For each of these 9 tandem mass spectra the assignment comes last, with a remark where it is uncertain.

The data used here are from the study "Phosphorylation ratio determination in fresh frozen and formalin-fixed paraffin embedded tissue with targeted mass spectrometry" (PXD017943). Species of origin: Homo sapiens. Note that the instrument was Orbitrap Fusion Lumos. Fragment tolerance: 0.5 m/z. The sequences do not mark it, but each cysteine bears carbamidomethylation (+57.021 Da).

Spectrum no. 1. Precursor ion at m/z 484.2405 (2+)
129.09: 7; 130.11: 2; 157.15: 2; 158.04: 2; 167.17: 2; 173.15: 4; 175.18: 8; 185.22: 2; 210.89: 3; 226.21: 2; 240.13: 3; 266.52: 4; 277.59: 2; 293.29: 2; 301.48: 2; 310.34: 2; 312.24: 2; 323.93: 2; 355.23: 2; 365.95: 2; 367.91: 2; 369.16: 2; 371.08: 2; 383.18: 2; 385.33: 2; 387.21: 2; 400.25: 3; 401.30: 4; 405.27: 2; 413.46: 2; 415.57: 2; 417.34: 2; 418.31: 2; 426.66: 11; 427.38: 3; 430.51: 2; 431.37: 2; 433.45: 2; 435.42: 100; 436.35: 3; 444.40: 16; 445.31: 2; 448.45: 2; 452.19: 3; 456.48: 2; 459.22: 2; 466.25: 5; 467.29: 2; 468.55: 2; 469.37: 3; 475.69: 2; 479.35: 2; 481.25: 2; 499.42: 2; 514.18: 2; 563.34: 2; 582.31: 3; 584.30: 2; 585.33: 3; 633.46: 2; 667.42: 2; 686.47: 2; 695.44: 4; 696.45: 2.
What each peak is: nothing assigned
Assignment: no reliable match

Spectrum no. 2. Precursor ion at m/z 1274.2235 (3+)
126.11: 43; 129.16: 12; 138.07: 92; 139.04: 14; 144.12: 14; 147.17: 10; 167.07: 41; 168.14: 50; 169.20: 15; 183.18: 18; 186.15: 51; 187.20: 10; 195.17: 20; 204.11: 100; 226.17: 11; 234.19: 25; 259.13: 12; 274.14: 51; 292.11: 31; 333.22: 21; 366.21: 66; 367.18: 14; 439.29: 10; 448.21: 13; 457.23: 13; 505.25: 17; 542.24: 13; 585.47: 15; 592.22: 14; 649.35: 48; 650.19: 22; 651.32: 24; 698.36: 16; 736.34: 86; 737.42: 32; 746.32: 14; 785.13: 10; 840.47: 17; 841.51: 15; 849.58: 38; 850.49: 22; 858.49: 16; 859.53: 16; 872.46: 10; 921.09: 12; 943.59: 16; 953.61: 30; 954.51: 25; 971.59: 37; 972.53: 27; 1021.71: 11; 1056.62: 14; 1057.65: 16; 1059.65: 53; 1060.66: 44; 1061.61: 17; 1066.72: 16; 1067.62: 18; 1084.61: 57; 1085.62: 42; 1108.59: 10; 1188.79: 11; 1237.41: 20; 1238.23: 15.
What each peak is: nothing assigned
Assignment: no reliable match

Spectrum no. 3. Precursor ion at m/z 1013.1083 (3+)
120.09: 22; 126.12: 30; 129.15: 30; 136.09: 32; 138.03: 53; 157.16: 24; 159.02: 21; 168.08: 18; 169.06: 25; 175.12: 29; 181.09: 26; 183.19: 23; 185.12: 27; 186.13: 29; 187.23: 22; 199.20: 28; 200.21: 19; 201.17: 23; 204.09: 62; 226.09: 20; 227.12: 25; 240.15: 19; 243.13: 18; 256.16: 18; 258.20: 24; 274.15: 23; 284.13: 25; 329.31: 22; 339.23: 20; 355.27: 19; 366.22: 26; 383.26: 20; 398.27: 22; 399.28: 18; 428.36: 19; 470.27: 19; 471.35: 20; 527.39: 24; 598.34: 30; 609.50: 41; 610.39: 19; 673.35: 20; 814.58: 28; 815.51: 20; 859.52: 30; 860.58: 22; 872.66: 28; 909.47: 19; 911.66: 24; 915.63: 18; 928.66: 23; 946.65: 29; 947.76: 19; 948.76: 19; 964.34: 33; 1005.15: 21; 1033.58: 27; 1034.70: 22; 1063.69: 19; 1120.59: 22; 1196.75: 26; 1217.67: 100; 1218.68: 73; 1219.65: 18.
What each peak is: 175.12 y1 +R | 598.34 y4 +EFF | 859.52 y7 +GGF | 946.65 y8 +S | 1033.58 y9 +S | 1120.59 y10 +S | 1217.67 y11 +P | 609.50 y11^2+ | 872.66 y16^2+ | 1063.69 y20^2+ | 329.31 b4 | 157.16 y1-H2O or a2 | 120.09 Imm-F | 947.76 y8 iso1 | 1034.70 y9 iso1
Assignment: AIGSGESET(ph)PPSTPTAQEPSSSGGFEFFR
ID confidence: 0.45
Competing matches: AIGSGES(ph)ETPPSTPTAQEPSSSGGFEFFR (0.25); AIGSGESETPPST(ph)PTAQEPSSSGGFEFFR (0.15); AIGS(ph)GESETPPSTPTAQEPSSSGGFEFFR (0.10)

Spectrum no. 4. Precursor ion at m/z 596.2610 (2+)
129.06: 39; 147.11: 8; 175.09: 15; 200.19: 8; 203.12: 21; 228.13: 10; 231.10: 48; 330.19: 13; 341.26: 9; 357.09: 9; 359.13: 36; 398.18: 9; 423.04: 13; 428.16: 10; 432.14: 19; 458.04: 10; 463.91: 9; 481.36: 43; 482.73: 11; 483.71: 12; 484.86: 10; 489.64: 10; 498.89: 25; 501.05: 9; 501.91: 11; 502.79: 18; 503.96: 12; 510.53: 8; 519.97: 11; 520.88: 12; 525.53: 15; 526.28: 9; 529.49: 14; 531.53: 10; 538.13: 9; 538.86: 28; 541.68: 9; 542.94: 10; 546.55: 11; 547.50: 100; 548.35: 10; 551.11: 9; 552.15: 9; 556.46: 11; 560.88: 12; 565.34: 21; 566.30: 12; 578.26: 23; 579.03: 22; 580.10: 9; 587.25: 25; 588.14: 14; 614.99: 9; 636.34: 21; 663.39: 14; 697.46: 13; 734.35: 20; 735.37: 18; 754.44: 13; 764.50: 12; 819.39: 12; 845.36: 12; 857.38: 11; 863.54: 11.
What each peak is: 175.09 y1 +R | 359.13 y3 +PS | 663.39 y5 +HS(ph) | 734.35 y6 +A | 481.36 y8^2+ +VQ | 231.10 b2 +TE | 330.19 b3 +V | 341.26 y3-H2O | 428.16 y4-H3PO4 | 565.34 y5-H3PO4 | 636.34 y6-H3PO4 | 764.50 y7-H3PO4 | 863.54 y8-H3PO4 | 203.12 a2 | 547.50 parent-H3PO4^2+ | 587.25 parent-H2O^2+
Assignment: TEVQAHS(ph)PSR
ID confidence: 0.98
Competing matches: nothing close
Monoisotopic mass: 1190.5081 Da

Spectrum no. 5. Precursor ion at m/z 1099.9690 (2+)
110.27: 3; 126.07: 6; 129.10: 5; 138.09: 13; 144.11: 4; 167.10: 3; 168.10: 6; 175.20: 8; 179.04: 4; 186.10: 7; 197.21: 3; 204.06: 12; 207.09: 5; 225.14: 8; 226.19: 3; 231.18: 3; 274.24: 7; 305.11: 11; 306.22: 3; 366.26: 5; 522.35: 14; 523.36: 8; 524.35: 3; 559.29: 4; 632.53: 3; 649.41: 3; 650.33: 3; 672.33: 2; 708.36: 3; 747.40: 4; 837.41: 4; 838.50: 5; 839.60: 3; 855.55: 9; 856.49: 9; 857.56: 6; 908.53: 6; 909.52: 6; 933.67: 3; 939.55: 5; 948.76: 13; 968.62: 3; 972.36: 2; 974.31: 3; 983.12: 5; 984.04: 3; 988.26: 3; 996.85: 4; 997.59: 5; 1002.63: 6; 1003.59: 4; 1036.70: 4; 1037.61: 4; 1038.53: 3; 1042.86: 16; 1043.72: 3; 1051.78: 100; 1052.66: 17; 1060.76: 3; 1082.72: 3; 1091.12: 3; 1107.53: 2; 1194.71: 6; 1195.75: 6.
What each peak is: 175.20 y1 +R | 522.35 y4 +AYI | 708.36 y6 +AD | 837.41 y7 +E | 908.53 y8 +A | 1036.70 y9 +K | 1194.71 y11 +SA | 305.11 b2 +HS(ph) | 747.40 b6 | 207.09 b2-H3PO4 | 649.41 b6-H3PO4 | 1091.12 parent-H2O^2+
Assignment: HS(ph)PTEDEESAKAEADAYIR
ID confidence: 0.85
Competing matches: HSPT(ph)EDEESAKAEADAYIR (0.10)
Monoisotopic mass: 2197.9165 Da

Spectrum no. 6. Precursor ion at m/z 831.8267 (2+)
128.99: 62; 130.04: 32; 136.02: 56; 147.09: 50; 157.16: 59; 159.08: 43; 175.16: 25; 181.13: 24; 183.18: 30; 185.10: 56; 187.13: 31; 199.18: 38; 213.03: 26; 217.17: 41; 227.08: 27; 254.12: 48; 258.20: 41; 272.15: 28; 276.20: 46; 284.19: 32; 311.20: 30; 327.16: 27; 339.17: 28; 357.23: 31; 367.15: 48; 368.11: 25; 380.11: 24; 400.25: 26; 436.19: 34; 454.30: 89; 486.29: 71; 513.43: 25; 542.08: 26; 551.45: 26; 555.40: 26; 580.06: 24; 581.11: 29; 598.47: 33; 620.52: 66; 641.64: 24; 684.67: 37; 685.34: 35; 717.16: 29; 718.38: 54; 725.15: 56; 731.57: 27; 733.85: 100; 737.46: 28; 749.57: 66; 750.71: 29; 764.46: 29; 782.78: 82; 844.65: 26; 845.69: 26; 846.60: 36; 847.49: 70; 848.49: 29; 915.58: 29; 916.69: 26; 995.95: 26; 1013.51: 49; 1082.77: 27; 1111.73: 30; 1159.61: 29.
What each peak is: 147.09 y1 +K | 276.20 y2 +E | 486.29 y4 +PL | 847.49 y7 +PPS(ph) | 185.10 b2 +SP | 272.15 b3 +S | 555.40 y5-H3PO4 | 1013.51 y9-H3PO4 | 254.12 b3-H2O | 367.15 b4-H2O | 454.30 b5-H3PO4 | 718.38 b7-H3PO4 | 157.16 a2 | 357.23 a4 | 782.78 parent-H3PO4^2+ | 848.49 y7 iso1
Assignment: SPSLS(ph)PS(ph)PPS(ph)PLEK
ID confidence: 0.85
Competing matches: SPS(ph)LSPS(ph)PPS(ph)PLEK (0.10)
Monoisotopic mass: 1661.6392 Da

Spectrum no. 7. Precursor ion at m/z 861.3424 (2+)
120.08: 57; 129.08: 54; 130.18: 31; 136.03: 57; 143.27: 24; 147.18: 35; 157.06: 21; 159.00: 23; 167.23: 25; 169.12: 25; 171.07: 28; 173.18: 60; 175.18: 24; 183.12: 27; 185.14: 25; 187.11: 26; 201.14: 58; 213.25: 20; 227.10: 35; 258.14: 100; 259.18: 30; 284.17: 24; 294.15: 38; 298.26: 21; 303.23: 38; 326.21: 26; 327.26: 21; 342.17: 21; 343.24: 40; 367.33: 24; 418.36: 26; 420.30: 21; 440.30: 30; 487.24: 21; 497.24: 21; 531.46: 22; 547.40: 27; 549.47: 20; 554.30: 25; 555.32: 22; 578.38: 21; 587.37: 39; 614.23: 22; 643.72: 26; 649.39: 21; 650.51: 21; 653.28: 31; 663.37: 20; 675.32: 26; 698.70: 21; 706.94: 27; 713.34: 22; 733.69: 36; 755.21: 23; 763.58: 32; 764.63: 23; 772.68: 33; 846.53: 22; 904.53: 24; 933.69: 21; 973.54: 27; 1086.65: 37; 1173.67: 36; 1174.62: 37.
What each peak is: 175.18 y1 +R | 303.23 y3 +AG | 418.36 y4 +D | 547.40 y5 +E | 675.32 y6 +Q | 904.53 y9 +GGD | 201.14 b2 +SL | 258.14 b3 +G | 157.06 y1-H2O | 973.54 y10-H3PO4 | 487.24 y10-H3PO4^2+ | 1086.65 y11-H3PO4 | 183.12 b2-H2O | 440.30 b5-H3PO4 | 173.18 a2 | 343.24 a4
Assignment: SLGLS(ph)LS(ph)GGDQEDAGR
ID confidence: 0.95
Competing matches: S(ph)LGLSLS(ph)GGDQEDAGR (0.05)
Monoisotopic mass: 1720.6706 Da

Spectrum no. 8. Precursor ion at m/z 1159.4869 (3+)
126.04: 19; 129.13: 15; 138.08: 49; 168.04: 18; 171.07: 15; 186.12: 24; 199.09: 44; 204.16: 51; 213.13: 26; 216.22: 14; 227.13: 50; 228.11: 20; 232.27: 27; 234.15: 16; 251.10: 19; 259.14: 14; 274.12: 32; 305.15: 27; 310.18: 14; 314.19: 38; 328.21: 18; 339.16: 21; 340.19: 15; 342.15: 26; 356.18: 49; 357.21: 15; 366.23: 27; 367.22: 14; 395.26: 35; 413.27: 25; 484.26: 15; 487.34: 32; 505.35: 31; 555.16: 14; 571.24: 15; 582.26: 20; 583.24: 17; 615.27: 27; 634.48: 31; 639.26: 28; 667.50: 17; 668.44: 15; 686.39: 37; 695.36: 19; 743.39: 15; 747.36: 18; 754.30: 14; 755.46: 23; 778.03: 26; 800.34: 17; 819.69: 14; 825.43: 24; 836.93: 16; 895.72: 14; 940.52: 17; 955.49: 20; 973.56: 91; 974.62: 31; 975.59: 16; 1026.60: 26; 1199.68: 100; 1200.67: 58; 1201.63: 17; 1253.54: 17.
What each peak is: nothing assigned
Assignment: no peptide assigned

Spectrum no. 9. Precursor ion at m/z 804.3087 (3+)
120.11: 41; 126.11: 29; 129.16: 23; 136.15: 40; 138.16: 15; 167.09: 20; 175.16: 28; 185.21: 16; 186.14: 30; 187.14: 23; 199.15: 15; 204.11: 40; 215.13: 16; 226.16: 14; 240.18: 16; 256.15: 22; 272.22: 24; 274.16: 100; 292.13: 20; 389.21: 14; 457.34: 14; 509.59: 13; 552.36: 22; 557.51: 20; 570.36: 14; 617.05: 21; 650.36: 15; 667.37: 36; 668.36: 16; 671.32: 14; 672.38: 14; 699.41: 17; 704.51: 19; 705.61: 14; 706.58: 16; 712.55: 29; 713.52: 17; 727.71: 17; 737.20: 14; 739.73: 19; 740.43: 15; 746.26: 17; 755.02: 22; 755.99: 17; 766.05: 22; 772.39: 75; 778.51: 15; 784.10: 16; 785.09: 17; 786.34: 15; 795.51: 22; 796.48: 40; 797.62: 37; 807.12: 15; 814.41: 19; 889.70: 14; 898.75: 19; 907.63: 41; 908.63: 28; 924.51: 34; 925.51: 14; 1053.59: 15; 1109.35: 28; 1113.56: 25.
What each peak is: 175.16 y1 +R | 274.16 y2 +V | 389.21 y3 +D | 552.36 y4 +Y | 667.37 y5 +D | 796.48 y6 +E | 924.51 y7 +Q | 1053.59 y8 +E | 199.15 b2 +TP | 457.34 b4 +EE | 570.36 b5 +L | 699.41 b6 +E | 814.41 b7 +D | 650.36 y5-NH3 | 557.51 b10-H3PO4^2+ | 120.11 Imm-F | 136.15 Imm-Y | 668.36 y5 iso1 | 925.51 y7 iso1
Assignment: TPEELEDDS(ph)DFEQEDYDVR
ID confidence: 0.98
Competing matches: nothing close
Monoisotopic mass: 2409.9010 Da